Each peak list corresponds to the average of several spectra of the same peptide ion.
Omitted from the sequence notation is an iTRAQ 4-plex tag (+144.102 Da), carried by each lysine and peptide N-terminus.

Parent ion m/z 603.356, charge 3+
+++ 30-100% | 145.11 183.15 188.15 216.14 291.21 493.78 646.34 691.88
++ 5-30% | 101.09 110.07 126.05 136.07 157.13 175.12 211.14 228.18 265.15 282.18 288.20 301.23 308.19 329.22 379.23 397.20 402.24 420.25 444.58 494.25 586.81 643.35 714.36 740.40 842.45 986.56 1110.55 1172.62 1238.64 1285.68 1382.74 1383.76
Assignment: ALPPLADLARPEEK
ID confidence: 0.99
Modifications: only the fixed ones; Formula: C76[13C]6H138N20[15N]2O23; Share of listed intensity explained: 85%; Taxon: Arabidopsis thaliana; Stretches of unproven order: A6-D7, L8-R10, P11-E12
Marked peaks:
mz,ion
216.14,b1
145.11,cleaved tag
691.88,y11^2
291.21,y1
188.15,a1
646.34,y4
493.78,y7^2
183.15,int LP-CO
740.40,y12^2
211.14,int LP
420.25,y2
329.22,b2
643.35,y10^2
397.20,int PLAD
586.81,y9^2
494.25,int PPLAD
986.56,y7
1172.62,y9
402.24,y2-H2O
301.23,a2
379.23,int PPLA
308.19,int LPP
282.18,int PLA
1382.74,y11
1383.76,y11 M+1

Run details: Source species: Arabidopsis thaliana. Fragmentation mode: HCD.